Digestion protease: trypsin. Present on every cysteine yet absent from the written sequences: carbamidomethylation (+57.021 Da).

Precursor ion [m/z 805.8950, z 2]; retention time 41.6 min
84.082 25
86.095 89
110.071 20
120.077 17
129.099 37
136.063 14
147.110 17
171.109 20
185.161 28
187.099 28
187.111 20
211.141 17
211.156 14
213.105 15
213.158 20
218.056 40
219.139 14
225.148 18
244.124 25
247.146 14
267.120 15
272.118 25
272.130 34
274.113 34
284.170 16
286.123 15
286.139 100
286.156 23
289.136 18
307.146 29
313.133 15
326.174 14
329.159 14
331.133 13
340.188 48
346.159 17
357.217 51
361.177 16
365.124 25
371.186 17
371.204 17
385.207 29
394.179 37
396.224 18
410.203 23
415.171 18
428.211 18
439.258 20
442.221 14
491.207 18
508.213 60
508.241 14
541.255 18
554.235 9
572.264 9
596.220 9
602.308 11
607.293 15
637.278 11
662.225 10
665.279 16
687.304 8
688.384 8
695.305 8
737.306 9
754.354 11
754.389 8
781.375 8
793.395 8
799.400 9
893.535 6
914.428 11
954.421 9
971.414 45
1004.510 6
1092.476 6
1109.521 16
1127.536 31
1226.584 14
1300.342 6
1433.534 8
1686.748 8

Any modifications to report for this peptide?
No, none.

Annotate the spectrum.
y(1) +K: 147.110
y(2) +C: 307.146
y(3) +S: 394.179
y(4) +N: 508.213
y(5) +V: 607.293
y(6) +F: 754.354
y(7) +C: 914.428
y(8) +G: 971.414
y(10) +GV: 1127.536
y(11) +V: 1226.584
b(2) +IG: 171.109
b(3) +D: 286.139
b(4) +V: 385.207
b(10): 1004.510
y(2)-H2O: 289.136
y(4)-NH3: 491.207
y(6)-NH3: 737.306
y(8)-NH3: 954.421
y(10)-H2O: 1109.521
a(4): 357.217
internal GDV: 272.130
Imm-K-NH3: 84.082
Imm-L/I: 86.095

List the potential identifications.
1) IGDVVGVGCFVNSCK [near certain, 99%]

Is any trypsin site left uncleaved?
Zero.